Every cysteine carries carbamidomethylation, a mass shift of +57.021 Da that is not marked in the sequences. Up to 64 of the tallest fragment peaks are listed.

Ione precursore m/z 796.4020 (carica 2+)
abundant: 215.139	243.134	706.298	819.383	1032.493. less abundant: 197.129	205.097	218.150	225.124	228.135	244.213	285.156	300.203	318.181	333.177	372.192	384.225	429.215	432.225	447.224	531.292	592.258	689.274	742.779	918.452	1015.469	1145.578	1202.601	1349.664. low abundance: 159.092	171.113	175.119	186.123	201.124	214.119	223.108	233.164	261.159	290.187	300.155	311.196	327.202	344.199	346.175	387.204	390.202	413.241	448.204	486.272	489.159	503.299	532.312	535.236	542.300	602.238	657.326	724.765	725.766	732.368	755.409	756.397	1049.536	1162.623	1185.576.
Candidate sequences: {"ELFGLNVINGSDDAK": "99%"}
Modified residues: none
Formula: C69H110N18O25
Intensity explained: 80%
Measured neutral mass: 1590.789 Da
Fragment matches: {"218.15": "y2", "333.18": "y3", "448.20": "y4", "535.24": "y5", "592.26": "y6", "706.30": "y7", "819.38": "y8", "918.45": "y9", "1032.49": "y10", "1145.58": "y11", "1202.60": "y12", "1349.66": "y13", "243.13": "b2", "390.20": "b3", "447.22": "b4", "201.12": "y2-NH3", "689.27": "y7-NH3", "1015.47": "y10-NH3", "1185.58": "y12-NH3", "225.12": "b2-H2O", "372.19": "b3-H2O", "429.22": "b4-H2O", "542.30": "b5-H2O", "657.33": "b6-NH3", "755.41": "b7-H2O", "756.40": "b7-NH3", "215.14": "a2", "171.11": "int. GL", "186.12": "int. NV-CO", "205.10": "int. FG", "214.12": "int. NV", "228.14": "int. LN", "233.16": "int. LF-CO", "261.16": "int. LF", "285.16": "int. GLN", "318.18": "int. LFG", "327.20": "int. LNV", "384.23": "int. GLNV", "432.23": "int. FGLN"}

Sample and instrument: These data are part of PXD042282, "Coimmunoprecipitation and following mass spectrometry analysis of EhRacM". The sample was sourced from Entamoeba histolytica HM-1:IMSS. Experimental condition: strain: HM-1:IMSS; material: trophozoites; genotype: HA-EhRacM overexpression; treatment: DSP crosslinking; medium: BIS medium; extract: anti-HA co-immunoprecipitation eluate. Proteins were subjected to digestion with trypsin. MS used: Orbitrap Fusion Lumos.